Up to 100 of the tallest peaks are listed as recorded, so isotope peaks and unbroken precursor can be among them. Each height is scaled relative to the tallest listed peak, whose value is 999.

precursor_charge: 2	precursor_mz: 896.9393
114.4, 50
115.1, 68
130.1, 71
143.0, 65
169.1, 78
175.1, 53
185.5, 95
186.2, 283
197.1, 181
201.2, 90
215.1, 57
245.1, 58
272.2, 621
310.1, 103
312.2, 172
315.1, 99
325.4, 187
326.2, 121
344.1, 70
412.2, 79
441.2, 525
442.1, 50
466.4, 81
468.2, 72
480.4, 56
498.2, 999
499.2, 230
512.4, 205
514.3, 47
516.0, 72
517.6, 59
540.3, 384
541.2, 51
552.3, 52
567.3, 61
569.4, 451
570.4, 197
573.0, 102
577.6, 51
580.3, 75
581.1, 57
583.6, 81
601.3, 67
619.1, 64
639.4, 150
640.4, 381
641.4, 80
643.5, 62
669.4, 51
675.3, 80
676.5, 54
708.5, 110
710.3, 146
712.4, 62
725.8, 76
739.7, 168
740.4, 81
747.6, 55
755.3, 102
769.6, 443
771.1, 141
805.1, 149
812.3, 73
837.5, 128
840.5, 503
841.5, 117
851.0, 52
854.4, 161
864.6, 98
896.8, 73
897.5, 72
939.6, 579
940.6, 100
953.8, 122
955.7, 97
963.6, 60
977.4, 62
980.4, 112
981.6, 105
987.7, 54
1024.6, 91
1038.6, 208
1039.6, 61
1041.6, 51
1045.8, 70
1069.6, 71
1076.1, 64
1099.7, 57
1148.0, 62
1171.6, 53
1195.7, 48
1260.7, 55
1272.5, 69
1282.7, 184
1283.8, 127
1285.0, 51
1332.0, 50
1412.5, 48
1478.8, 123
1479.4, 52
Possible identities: {"[+43.0058]-AAEPVDEVVAEAAPEPR": "likely, 80%", "none of these": "unlikely, 20%"}
Observed mass: 1791.864 Da
Marked peaks:
498.2 → y4
272.2 → y2
939.6 → y9
840.5 → y8
569.4 → y5
769.6 → y7
640.4 → y6
186.2 → b2
499.2 → y4 M+1
1038.6 → y10
570.4 → y5 M+1
1282.7 → y12
854.4 → b8
1283.8 → y12 M+1
1478.8 → y14
841.5 → y8 M+1
755.3 → b7
940.6 → y9 M+1
315.1 → b3
1024.6 → b10
641.4 → y6 M+1
412.2 → b4
115.1 → b1
1039.6 → y10 M+1
480.4 → y4-H2O
175.1 → y1
552.3 → y5-NH3

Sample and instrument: The specimen is from Methylorubrum extorquens PA1. The sample: strain: PA1; material: bacterial cells. Protein digestion was performed with trypsin. Fragmentation was carried out by HCD, with Orbitrap Fusion as the instrument. Fragments were measured at unit resolution, so match them within 0.5 m/z.